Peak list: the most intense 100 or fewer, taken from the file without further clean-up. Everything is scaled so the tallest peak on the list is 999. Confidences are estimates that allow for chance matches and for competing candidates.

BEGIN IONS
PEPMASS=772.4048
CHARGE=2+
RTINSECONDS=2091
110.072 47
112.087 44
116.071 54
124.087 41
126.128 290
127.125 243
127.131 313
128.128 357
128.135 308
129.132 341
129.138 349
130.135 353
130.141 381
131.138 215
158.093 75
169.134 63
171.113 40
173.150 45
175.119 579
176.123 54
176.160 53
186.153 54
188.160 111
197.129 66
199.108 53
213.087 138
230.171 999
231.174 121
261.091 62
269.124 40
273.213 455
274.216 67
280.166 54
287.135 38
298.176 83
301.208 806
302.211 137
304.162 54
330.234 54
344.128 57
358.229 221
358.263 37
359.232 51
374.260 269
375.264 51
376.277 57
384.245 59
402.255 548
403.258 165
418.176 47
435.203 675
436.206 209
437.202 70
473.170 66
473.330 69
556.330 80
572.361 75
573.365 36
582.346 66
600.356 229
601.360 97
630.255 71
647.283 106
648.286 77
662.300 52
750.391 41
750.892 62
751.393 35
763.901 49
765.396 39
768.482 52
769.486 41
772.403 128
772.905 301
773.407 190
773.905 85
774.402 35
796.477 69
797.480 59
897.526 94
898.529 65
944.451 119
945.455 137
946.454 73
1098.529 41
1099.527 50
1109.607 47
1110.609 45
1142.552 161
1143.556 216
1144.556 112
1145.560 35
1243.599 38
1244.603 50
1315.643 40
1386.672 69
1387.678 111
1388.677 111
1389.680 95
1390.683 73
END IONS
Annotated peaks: y1 (175.119), y2 (304.162), y3 (435.203), y5 (647.283), y8 (944.451), y10 (1142.552), y11 (1243.599), b1 (301.208), b2 (402.255), b4 (600.356), b6 (796.477), b7 (897.526), b9 (1109.607), y1-NH3 (158.093), y2-NH3 (287.135), y3-NH3 (418.176), y5-NH3 (630.255), b2-H2O (384.245), b4-H2O (582.346), a1 (273.213), a2 (374.260), a4 (572.361), a6 (768.482), p^2 (772.403), int(PV-CO) (169.134), int(TP-CO) (171.113), int(PV) (197.129), int(TP) (199.108), int(PD) (213.087), int(ME) (261.091), int(TPV-H2O) (280.166), int(TPV) (298.176), int(PDM) (344.128), int(PDME) (473.170), immonium R-NH3 (112.087), intact tag (230.171), tag reporter (126.128), tag reporter (127.125), tag reporter (127.131), tag reporter (128.128), tag reporter (128.135), tag reporter (129.132), tag reporter (129.138), tag reporter (130.135), tag reporter (130.141), tag reporter (131.138), y1 13C (176.123), intact tag 13C (231.174), a1 13C (274.216), b1 13C (302.211), a2 13C (375.264), b2 13C (403.258), y3 13C (436.206), a4 13C (573.365), b4 13C (601.360), y5 13C (648.286), a6 13C (769.486), b6 13C (797.480), b7 13C (898.529), y8 13C (945.455), y8 13C2 (946.454), b9 13C (1110.609), y10 13C (1143.556), y10 13C2 (1144.556), y10 13C3 (1145.560), y11 13C (1244.603)
Assignment: (tmt)-ATPTPVTPDMER
Match confidence: 99%
PTMs: a TMT 6/10/11-plex tag on the N-terminus
Chemical formula: C63[13C]4H111N16[15N]O22S
Theoretical neutral mass: 1542.7915 Da
Bond coverage: 8 of 11
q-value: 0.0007
From protein: Nebulin (Neb, A0A571BF58)
Measured neutral mass: 1542.795 Da
Order taken from the database: P3-T4, P5-V6, P8-D9

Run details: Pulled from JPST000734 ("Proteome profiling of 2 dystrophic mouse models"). The biological source of the sample is Mus musculus. Experimental condition: strain: C57BL/6 background; material: tibialis anterior muscle; health: mixed: healthy and Duchenne muscular dystrophy models; time: 16 weeks of age; multiplexed genotypes: wild type, mdx, mdx52 (3 mice each); fraction: IEF fraction 43. The digesting enzyme was trypsin. The spectra come from Q Exactive, and fragmentation was by HCD.